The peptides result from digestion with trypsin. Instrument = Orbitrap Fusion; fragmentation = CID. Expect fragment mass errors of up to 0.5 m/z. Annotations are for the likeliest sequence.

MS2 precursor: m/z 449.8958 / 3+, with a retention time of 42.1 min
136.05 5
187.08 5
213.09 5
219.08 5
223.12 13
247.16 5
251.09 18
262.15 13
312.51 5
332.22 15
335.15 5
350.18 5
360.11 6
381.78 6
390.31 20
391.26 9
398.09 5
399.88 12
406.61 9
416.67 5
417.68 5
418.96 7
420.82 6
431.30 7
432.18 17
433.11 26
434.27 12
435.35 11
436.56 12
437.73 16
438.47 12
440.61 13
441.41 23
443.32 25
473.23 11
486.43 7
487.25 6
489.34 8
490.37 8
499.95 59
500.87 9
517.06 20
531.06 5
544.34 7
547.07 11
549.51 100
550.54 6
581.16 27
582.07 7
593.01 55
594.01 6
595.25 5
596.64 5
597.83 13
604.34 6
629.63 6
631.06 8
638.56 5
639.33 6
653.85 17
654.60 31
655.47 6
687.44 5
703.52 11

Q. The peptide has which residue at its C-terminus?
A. It is arginine (R).

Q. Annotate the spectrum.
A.
549.51  y_9^2
499.95  y_8^2
593.01  y_10^2
443.32  y_7^2
251.09  b_2
332.22  b_3-H2O
223.12  a_2
399.88  y_6^2
350.18  b_3
335.15  y_5^2

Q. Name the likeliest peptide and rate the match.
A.
1. YSVLSEDELHR - almost certain

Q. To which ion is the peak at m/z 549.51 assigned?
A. The peak at m/z 549.51 belongs to y_9^2, i.e. the last 9 residues (VLSEDELHR), charge 2+.

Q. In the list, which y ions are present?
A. y5, y6, y7, y8, y9 and y10.